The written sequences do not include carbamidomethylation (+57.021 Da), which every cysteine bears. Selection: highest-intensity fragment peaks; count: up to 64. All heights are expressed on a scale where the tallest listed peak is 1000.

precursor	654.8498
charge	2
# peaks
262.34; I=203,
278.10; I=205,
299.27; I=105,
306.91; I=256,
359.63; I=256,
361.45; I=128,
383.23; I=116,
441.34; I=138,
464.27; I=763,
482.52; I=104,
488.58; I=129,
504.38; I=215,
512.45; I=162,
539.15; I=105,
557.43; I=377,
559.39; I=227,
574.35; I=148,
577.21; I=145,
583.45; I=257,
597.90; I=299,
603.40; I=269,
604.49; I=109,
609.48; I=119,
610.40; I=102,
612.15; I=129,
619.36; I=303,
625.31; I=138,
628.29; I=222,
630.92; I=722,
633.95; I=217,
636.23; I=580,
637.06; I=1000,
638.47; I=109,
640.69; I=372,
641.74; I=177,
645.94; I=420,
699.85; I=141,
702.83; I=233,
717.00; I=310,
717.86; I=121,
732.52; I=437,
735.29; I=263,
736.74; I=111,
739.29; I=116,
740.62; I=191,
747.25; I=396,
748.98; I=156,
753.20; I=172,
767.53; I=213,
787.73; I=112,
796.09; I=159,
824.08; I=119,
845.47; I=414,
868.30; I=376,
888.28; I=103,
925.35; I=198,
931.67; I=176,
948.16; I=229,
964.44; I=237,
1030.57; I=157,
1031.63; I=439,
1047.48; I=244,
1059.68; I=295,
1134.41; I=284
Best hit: NYWLASNVVSR, 99%
Modified residues: none | Formula: C59H89N17O17 | Monoisotopic mass: 1307.6622 Da | Intensity explained: 30% | Cleavages seen: 8 of 10 | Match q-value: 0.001 | Neutral mass: 1307.685 Da
Peak assignments: y2 = 262.34, b2 = 278.10, y3 = 361.45, b3 = 464.27, b4-H2O = 559.39, y5 = 574.35, b4 = 577.21, y10++ = 597.90, parent-H2O++ = 645.94, y7 = 732.52, b6 = 735.29, y8 = 845.47, b9-NH3 = 1030.57, y9 = 1031.63, b9 = 1047.48, b10 = 1134.41

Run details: The sample is from Oryza sativa. Sample details: material: undifferentiated cultured cells; extract: tryptic digest; fraction: IEF fraction 5. The proteins were cleaved with trypsin. Run on LTQ Orbitrap. Fragments were measured at unit resolution, so match them within 0.5 m/z.